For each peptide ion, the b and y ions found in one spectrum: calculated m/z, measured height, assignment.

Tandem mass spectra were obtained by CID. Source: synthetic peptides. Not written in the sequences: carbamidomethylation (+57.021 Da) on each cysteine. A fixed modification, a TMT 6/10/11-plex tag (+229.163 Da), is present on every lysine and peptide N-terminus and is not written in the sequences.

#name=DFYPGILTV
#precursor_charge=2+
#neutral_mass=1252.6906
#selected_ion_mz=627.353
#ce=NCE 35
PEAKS
mz[219.134]=269 <y2+>
mz[332.218]=269 <y3+>
mz[492.266]=77 <b2+>
mz[599.376]=846 <y6+>
mz[655.329]=923 <b3+>
mz[809.403]=77 <b5+>
mz[922.487]=1000 <b6+>
mz[1035.571]=808 <b7+>
$$$$

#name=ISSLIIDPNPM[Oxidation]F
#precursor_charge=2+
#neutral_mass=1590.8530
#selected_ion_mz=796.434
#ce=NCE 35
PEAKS
mz[313.122]=10 <y2+>
mz[343.254]=20 <b1+>
mz[410.174]=380 <y3+>
mz[430.286]=20 <b2+>
mz[517.318]=20 <b3+>
mz[524.217]=20 <y4+>
mz[621.270]=380 <y5+>
mz[630.402]=80 <b4+>
mz[736.297]=900 <y6+>
mz[743.486]=250 <b5+>
mz[849.381]=140 <y7+>
mz[856.570]=1000 <b6+>
mz[962.465]=40 <y8+>
mz[971.597]=490 <b7+>
mz[1068.650]=20 <b8+>
mz[1075.549]=10 <y9+>
mz[1182.693]=420 <b9+>
mz[1249.613]=10 <y11+>
$$$$

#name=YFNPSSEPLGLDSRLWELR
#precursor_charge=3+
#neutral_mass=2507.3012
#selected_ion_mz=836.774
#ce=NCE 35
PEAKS
mz[288.203]=190 <y2+>
mz[393.234]=60 <b1+>
mz[417.246]=10 <y3+>
mz[480.275]=410 <y7++>
mz[537.788]=10 <y8++>
mz[540.302]=50 <b2+>
mz[594.330]=20 <y9++>
mz[603.325]=40 <y4+>
mz[622.841]=20 <y10++>
mz[654.345]=200 <b3+>
mz[716.409]=60 <y5+>
mz[727.909]=580 <y12++>
mz[751.398]=40 <b4+>
mz[792.431]=50 <y13++>
mz[838.430]=10 <b5+>
mz[872.510]=10 <y6+>
mz[879.463]=20 <y15++>
mz[896.957]=60 <b14++>
mz[925.462]=40 <b6+>
mz[927.989]=190 <y16++>
mz[953.499]=50 <b15++>
mz[959.542]=40 <y7+>
mz[985.010]=100 <y17++>
mz[1046.539]=90 <b16++>
mz[1054.504]=280 <b7+>
mz[1058.545]=180 <y18++>
mz[1074.569]=20 <y8+>
mz[1111.060]=1000 <b17++>
mz[1167.602]=250 <b18++>
mz[1264.641]=20 <b9+>
mz[1434.747]=20 <b11+>
mz[1549.774]=180 <b12+>
$$$$

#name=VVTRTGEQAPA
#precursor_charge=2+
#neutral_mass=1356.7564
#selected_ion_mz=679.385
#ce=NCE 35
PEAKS
mz[258.145]=30 <y3+>
mz[329.239]=160 <b1+>
mz[386.203]=10 <y4+>
mz[393.755]=20 <b5++>
mz[422.266]=30 <b6++>
mz[428.307]=100 <b2+>
mz[465.736]=10 <y9++>
mz[486.787]=340 <b7++>
mz[529.355]=60 <b3+>
mz[550.817]=570 <b8++>
mz[572.267]=780 <y6+>
mz[586.335]=1000 <b9++>
mz[634.862]=180 <b10++>
mz[685.456]=30 <b4+>
mz[786.503]=20 <b5+>
mz[829.416]=50 <y8+>
mz[843.525]=40 <b6+>
mz[930.464]=160 <y9+>
mz[972.568]=90 <b7+>
mz[1029.532]=390 <y10+>
mz[1100.626]=110 <b8+>
mz[1171.663]=340 <b9+>
$$$$

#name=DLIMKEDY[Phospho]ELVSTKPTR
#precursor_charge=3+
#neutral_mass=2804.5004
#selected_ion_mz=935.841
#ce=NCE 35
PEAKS
mz[345.197]=273 <b1+>
mz[365.742]=57 <y4++>
mz[373.219]=227 <y3+>
mz[416.266]=57 <y5++>
mz[458.281]=193 <b2+>
mz[459.782]=227 <y6++>
mz[509.316]=68 <y7++>
mz[530.335]=91 <b5++>
mz[565.858]=239 <y8++>
mz[571.365]=261 <b3+>
mz[594.857]=182 <b6++>
mz[630.380]=34 <y9++>
mz[652.370]=1000 <b7++>
mz[702.406]=318 <b4+>
mz[730.477]=216 <y4+>
mz[751.895]=670 <y10++>
mz[773.885]=80 <b8++>
mz[809.408]=182 <y11++>
mz[831.525]=205 <y5+>
mz[838.406]=318 <b9++>
mz[873.929]=80 <y12++>
mz[894.948]=454 <b10++>
mz[918.557]=591 <y6+>
mz[944.483]=159 <b11++>
mz[987.999]=23 <b12++>
mz[1017.625]=261 <y7+>
mz[1038.522]=23 <b13++>
mz[1052.558]=193 <y13++>
mz[1059.664]=159 <b5+>
mz[1118.078]=182 <y14++>
mz[1130.709]=205 <y8+>
mz[1174.620]=171 <y15++>
mz[1188.706]=159 <b6+>
mz[1217.151]=159 <b14++>
mz[1231.162]=670 <y16++>
mz[1259.752]=91 <y9+>
mz[1265.678]=23 <b15++>
mz[1303.733]=534 <b7+>
mz[1316.202]=193 <b16++>
mz[1502.782]=250 <y10+>
mz[1617.809]=45 <y11+>
mz[1675.805]=45 <b9+>
mz[1788.890]=23 <b10+>
mz[1887.958]=45 <b11+>
$$$$

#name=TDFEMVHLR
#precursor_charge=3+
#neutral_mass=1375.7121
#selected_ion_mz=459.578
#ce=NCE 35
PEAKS
mz[175.119]=80 <y1+>
mz[213.135]=220 <y3++>
mz[262.669]=130 <y4++>
mz[288.203]=240 <y2+>
mz[328.189]=290 <y5++>
mz[392.710]=30 <y6++>
mz[425.262]=1000 <y3+>
mz[446.245]=500 <b2+>
mz[466.245]=180 <y7++>
mz[524.330]=590 <y4+>
mz[545.265]=210 <b7++>
mz[593.313]=360 <b3+>
mz[601.807]=80 <b8++>
mz[655.371]=430 <y5+>
mz[722.356]=700 <b4+>
mz[784.413]=40 <y6+>
mz[853.396]=360 <b5+>
mz[952.465]=120 <b6+>
$$$$

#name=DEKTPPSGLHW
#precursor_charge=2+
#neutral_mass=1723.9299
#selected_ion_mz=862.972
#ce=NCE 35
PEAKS
mz[342.156]=90 <y2+>
mz[345.197]=290 <b1+>
mz[474.240]=110 <b2+>
mz[512.262]=40 <y4+>
mz[515.303]=10 <b5++>
mz[563.829]=10 <b6++>
mz[599.294]=30 <y5+>
mz[607.345]=50 <b7++>
mz[626.356]=70 <y9++>
mz[635.856]=210 <b8++>
mz[690.877]=150 <y10++>
mz[692.398]=490 <b9++>
mz[696.346]=70 <y6+>
mz[760.927]=1000 <b10++>
mz[793.399]=440 <y7+>
mz[831.498]=490 <b3+>
mz[894.447]=50 <y8+>
mz[932.545]=330 <b4+>
mz[1029.598]=20 <b5+>
mz[1213.683]=50 <b7+>
mz[1251.705]=50 <y9+>
mz[1270.704]=40 <b8+>
mz[1380.747]=210 <y10+>
mz[1383.788]=290 <b9+>
$$$$

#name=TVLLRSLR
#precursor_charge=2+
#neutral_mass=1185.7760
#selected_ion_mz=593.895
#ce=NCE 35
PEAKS
mz[175.119]=270 <y1+>
mz[288.203]=108 <y2+>
mz[331.218]=297 <b1+>
mz[375.235]=378 <y3+>
mz[406.781]=270 <b5++>
mz[428.790]=81 <y7++>
mz[430.286]=297 <b2+>
mz[450.297]=81 <b6++>
mz[506.839]=1000 <b7++>
mz[531.336]=108 <y4+>
mz[543.370]=324 <b3+>
mz[644.420]=162 <y5+>
mz[656.454]=216 <b4+>
mz[757.504]=162 <y6+>
mz[812.556]=243 <b5+>
mz[856.573]=216 <y7+>
mz[899.588]=135 <b6+>
mz[1012.672]=892 <b7+>
$$$$